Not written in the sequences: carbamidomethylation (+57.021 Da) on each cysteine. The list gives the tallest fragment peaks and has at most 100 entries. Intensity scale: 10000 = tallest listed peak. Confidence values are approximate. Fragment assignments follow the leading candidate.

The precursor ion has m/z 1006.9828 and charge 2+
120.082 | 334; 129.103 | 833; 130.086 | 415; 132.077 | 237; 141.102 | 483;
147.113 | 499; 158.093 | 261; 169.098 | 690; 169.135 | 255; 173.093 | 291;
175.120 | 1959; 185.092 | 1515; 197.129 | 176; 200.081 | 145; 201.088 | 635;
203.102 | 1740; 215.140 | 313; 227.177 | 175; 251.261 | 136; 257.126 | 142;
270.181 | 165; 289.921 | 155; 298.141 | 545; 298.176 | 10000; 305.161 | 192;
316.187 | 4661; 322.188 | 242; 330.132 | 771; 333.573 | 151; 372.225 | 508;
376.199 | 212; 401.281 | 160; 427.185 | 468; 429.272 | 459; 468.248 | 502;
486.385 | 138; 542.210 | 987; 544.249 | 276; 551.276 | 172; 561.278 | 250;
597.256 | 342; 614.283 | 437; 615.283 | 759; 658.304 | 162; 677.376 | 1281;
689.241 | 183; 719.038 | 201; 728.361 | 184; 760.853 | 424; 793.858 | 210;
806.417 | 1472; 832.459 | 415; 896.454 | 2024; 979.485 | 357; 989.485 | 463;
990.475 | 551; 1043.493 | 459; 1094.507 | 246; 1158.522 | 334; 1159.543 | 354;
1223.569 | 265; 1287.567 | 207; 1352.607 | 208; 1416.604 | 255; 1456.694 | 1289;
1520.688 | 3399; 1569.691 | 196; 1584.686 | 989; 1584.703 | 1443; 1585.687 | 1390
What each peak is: 147.11 [y1 +K]; 468.25 [y4 +SSF]; 615.28 [y5 +M(ox)]; 728.36 [y6 +I]; 896.45 [y8 +PA]; 1043.49 [y9 +M(ox)]; 1158.52 [y10 +D]; 1287.57 [y11 +E]; 1416.60 [y12 +E]; 1584.69 [y14 +PA]; 203.10 [b2 +TT]; 316.19 [b3 +I]; 429.27 [b4 +L]; 129.10 [y1-H2O]; 130.09 [y1-NH3]; 832.46 [y8-CH4SO]; 1223.57 [y11-CH4SO]; 1352.61 [y12-CH4SO]; 1520.69 [y14-CH4SO]; 185.09 [b2-H2O]; 298.18 [b3-H2O]; 141.10 [internal PA-CO]; 169.10 [internal PA]; 173.09 [internal AE-CO]; 197.13 [internal TI-H2O]; 201.09 [internal AE]; 215.14 [internal TI]; 227.18 [internal IL]; 298.14 [internal PAE]; 330.13 [internal AEE]; 427.19 [internal PAEE]; 542.21 [internal PAEED]; 689.24 [internal PAEEDM(ox)]; 120.08 [imm(F)]; 1585.69 [y14 13C]
Peptide: TTILPAEEDM(ox)PAIM(ox)SSFK
Probability: 0.99
Close rivals: nothing close
Mods: oxidation on M10 and oxidation on M14
Calculated monoisotopic mass: 2011.9482 Da
Cleavages seen: 12 of 17
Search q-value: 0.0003
Source protein: Alanine aminotransferase 2 (BRADI_1g59220v3, A0A2K2DSF5)
Location: 445-462
Observed mass: 2011.951 Da
Order taken from the database: P5-A6, P11-A12, S15-F17

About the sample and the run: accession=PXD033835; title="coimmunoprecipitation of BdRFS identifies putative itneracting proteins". Sample: Brachypodium distachyon. Sample details: material: leaf; health: healthy; extract: co-immunoprecipitation eluate, in-gel trypsin digest. Enzyme used for proteolysis: trypsin. The instrument used was Q Exactive HF. These are deconvoluted peaks, so an ion of higher charge, the precursor included, can appear at its 1+ m/z.